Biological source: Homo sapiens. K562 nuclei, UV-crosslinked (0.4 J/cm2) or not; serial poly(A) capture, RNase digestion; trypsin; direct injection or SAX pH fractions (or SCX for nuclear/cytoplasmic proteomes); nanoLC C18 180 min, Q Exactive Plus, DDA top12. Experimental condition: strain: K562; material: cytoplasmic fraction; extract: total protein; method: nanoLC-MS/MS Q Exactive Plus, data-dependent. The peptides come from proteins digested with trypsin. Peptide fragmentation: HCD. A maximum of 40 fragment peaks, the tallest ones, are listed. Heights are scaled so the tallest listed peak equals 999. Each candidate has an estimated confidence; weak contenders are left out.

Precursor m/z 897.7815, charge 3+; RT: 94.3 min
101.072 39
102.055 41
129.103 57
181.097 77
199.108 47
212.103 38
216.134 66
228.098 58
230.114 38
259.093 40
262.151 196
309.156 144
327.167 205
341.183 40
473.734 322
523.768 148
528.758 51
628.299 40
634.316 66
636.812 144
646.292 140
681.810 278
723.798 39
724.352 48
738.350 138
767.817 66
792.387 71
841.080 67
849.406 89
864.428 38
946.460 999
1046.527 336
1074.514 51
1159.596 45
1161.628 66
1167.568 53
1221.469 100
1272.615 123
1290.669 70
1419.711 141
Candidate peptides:
* ASSLNFLNKSVEEPTQPGGTGLSDSR, probability 0.90
Chemical formula: C113H183N33O43
Theoretical neutral mass: 2690.3148 Da
Mass error: +2.9 ppm
Explained intensity: 69%
Order not shown by the fragments: A1-V11, P14-T15, G19-T20, G21-D24, S25-R26
Assignments:
101.072 39 Imm-Q
102.055 41 Imm-E
129.103 57 unassigned
181.097 77 PT-H2O internal
199.108 47 PT internal
212.103 38 PGG internal
216.134 66 KS internal
228.098 58 b3-H2O
230.114 38 TQ internal
259.093 40 EE internal
262.151 196 y2
309.156 144 PTQ-H2O internal
327.167 205 PTQ internal
341.183 40 b4-H2O
473.734 322 y10++
523.768 148 unassigned
528.758 51 y11-H2O++
628.299 40 y13-NH3++
634.316 66 y6
636.812 144 y13++
646.292 140 unassigned
681.810 278 unassigned
723.798 39 unassigned
724.352 48 unassigned
738.350 138 unassigned
767.817 66 unassigned
792.387 71 y8
841.080 67 unassigned
849.406 89 y9
864.428 38 b16-H2O++
946.460 999 y10
1046.527 336 unassigned
1074.514 51 y11
1159.596 45 unassigned
1161.628 66 b11
1167.568 53 unassigned
1221.469 100 unassigned
1272.615 123 y13
1290.669 70 b12
1419.711 141 b13